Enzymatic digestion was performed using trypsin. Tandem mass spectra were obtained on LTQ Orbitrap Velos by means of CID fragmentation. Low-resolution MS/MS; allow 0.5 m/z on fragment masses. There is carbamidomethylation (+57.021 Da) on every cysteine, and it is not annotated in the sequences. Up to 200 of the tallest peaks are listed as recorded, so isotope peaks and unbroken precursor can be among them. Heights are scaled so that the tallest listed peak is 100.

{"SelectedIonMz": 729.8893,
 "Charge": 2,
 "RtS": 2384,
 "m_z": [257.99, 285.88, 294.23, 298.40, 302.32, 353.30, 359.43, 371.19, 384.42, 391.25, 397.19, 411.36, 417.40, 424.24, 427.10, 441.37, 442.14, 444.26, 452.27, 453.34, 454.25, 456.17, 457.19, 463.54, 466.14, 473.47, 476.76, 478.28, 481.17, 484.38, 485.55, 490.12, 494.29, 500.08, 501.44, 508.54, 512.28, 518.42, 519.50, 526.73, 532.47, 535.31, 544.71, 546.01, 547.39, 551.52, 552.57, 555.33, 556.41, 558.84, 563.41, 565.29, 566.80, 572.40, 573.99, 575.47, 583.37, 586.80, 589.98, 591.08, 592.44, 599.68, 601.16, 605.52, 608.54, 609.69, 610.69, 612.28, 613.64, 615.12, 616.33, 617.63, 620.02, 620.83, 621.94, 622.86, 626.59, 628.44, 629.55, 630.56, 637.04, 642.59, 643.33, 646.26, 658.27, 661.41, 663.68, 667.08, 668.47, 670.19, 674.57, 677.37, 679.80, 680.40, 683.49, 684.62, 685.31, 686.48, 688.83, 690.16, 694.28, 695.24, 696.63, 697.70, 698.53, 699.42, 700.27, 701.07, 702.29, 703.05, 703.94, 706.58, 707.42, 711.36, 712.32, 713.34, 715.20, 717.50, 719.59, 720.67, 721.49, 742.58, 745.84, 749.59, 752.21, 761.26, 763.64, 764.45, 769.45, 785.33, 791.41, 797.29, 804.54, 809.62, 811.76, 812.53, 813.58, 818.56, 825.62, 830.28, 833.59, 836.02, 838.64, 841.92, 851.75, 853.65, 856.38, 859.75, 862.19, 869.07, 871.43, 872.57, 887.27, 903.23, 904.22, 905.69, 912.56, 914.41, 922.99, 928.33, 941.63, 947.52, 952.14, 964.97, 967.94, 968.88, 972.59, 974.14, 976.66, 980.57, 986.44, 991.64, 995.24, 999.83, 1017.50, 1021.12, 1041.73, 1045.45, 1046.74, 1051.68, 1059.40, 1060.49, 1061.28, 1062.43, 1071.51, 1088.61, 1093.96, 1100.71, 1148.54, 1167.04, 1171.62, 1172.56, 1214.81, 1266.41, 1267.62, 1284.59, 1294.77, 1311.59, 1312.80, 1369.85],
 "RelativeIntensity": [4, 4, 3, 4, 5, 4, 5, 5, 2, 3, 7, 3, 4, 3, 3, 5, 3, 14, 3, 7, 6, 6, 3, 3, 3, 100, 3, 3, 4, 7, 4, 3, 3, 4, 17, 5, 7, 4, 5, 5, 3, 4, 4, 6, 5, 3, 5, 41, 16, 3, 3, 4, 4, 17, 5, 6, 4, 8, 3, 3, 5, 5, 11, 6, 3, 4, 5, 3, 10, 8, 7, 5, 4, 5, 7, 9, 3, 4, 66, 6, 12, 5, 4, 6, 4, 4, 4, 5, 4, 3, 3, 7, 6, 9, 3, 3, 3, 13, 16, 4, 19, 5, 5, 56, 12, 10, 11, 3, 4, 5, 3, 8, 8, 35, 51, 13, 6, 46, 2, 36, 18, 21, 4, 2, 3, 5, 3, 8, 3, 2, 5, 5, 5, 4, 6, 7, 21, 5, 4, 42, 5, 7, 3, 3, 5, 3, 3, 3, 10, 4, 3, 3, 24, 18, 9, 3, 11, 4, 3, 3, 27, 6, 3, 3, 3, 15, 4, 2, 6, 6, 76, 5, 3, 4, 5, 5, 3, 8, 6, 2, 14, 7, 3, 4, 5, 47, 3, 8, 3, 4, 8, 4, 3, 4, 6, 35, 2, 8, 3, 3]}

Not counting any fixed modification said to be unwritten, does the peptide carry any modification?
Yes. Modification(s): oxidation on M5.

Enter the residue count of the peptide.
14 residues.

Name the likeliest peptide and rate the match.
DAAIM(ox)QALGVNAIR (99%)

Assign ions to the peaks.
353.30 = b4-H2O; 371.19 = b4; 473.47 = y4; 555.33 = y5-NH3; 556.41 = y5-NH3 13C; 572.40 = y5; 629.55 = y6; 630.56 = y6 13C; 637.04 = y12^2+; 646.26 = b6; 700.27 = b7-NH3; 701.07 = b7-NH3 13C; 717.50 = b7; 720.67 = precursor-H2O^2+; 742.58 = y7; 813.58 = y8; 830.28 = b8; 887.27 = b9; 941.63 = y9; 986.44 = b10; 1088.61 = y10; 1171.62 = b12; 1172.56 = b12 13C; 1284.59 = b13

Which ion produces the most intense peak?
Ion y4 is the peak at m/z 473.47: the last 4 residues (NAIR), charge 1+.